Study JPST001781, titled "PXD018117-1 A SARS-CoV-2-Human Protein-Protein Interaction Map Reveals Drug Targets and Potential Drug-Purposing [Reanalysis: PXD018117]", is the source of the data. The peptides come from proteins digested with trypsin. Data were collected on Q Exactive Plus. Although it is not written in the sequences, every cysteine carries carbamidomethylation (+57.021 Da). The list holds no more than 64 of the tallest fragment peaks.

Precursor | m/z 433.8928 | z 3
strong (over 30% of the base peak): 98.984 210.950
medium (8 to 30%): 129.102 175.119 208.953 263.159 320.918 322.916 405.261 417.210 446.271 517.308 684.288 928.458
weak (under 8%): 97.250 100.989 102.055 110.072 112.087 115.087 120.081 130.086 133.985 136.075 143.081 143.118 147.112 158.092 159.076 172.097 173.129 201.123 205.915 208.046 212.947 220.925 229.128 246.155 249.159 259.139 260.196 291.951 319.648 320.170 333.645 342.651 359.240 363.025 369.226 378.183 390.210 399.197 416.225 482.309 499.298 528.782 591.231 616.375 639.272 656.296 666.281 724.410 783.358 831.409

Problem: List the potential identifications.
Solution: {"KHSDSEVASLAR": 0.99}

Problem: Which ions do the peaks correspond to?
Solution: 175.119: y1+, 246.155: y2+, 359.240: y3+, 446.271: y4+, 517.308: y5+, 616.375: y6+, 684.288: b6+, 342.651: b6++, 783.358: b7+, 158.092: y1-NH3+, 229.128: y2-NH3+, 499.298: y5-H2O+, 666.281: b6-H2O+, 333.645: b6-H2O++, 656.296: a6+, 102.055: immonium E, 110.072: immonium H, 112.087: immonium R-NH3